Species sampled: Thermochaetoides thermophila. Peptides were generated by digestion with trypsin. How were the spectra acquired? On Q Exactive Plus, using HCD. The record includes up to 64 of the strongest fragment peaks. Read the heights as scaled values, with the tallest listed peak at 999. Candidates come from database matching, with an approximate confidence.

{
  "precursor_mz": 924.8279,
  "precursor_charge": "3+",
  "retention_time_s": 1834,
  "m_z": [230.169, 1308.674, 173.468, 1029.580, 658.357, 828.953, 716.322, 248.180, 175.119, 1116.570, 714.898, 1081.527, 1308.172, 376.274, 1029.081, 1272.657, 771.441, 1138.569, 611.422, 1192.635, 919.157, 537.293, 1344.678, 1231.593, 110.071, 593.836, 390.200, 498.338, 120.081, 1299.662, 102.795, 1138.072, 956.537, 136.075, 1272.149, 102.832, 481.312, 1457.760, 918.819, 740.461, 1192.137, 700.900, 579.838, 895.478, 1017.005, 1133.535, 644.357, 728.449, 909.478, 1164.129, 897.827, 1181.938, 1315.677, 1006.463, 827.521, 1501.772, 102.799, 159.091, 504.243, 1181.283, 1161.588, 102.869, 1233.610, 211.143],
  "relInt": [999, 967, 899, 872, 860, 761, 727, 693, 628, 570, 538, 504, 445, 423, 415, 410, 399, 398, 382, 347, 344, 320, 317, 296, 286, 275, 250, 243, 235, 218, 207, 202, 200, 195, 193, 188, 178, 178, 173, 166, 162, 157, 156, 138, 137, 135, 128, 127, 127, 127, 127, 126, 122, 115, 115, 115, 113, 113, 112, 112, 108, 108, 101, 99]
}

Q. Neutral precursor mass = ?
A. (m/z − 1.00728) × 3 = 2771.462 Da.

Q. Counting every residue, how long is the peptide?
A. The peptide is 20 residues long.

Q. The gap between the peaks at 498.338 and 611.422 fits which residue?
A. The peaks are 113.084 apart, matching leucine or isoleucine (L/I) with residue mass 113.084.

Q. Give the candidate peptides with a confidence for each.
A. (+229.16)-C(+57.02)GGPDK(+229.16)IEIIDC(+57.02)SEELPLLR (very strong)

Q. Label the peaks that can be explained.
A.
mz,ion
175.12,y1
211.14,internal LP
230.17,tag ion
390.20,b1
481.31,y4-NH3
498.34,y4
504.24,b3
537.29,b6++
593.84,b7++
611.42,y5
658.36,b8++
714.90,b9++
716.32,b5
740.46,y6
771.44,b10++
828.95,b11++
918.82,precursor-H2O+++
919.16,precursor-NH3+++
956.54,y8
1017.01,b14++
1029.08,y15++
1029.58,y15++ isotope
1081.53,b15++
1116.57,y9
1138.07,b16++
1138.57,b16++ isotope
1192.14,y19++
1192.64,y19++ isotope
1231.59,y10
1344.68,y11
1457.76,y12